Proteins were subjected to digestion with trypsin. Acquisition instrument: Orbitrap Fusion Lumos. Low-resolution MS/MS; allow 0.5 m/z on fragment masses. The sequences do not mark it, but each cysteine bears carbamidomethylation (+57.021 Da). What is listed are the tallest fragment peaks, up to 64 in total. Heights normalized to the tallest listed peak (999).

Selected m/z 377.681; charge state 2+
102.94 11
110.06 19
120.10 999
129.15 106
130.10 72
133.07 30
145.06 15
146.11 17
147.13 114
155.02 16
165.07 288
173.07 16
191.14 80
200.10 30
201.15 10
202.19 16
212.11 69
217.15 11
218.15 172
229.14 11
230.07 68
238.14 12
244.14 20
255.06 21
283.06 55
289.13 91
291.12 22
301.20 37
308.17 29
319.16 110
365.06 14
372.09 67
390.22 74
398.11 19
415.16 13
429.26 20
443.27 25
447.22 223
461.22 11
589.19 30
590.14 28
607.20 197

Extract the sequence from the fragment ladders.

With m/z 377.681 and charge 2+, the precursor has a neutral mass of 753.347 Da.

y ions, from the C-terminus, starting at water plus a proton (19.018):
y1 147.13: +128.11 = K/Q
y2 218.15: +71.02 = A
y3 319.16: +101.01 = T
y4 390.22: +71.06 = A
y5 447.22: +57.00 = G
y6 607.20: +159.98 = C(+57.02)
Delta (MH+ - last y): 147.15 = F

Matched to FCGATAK, 753.348 Da calc. Note that the steps do not separate K from Q.

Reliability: very high, 99%
Fragment ions: 147.13 -> y1; 218.15 -> y2; 319.16 -> y3; 390.22 -> y4; 447.22 -> y5; 607.20 -> y6; 308.17 -> b2; 129.15 -> y1-H2O; 200.10 -> y2-H2O; 301.20 -> y3-H2O; 429.26 -> y5-H2O; 589.19 -> y6-H2O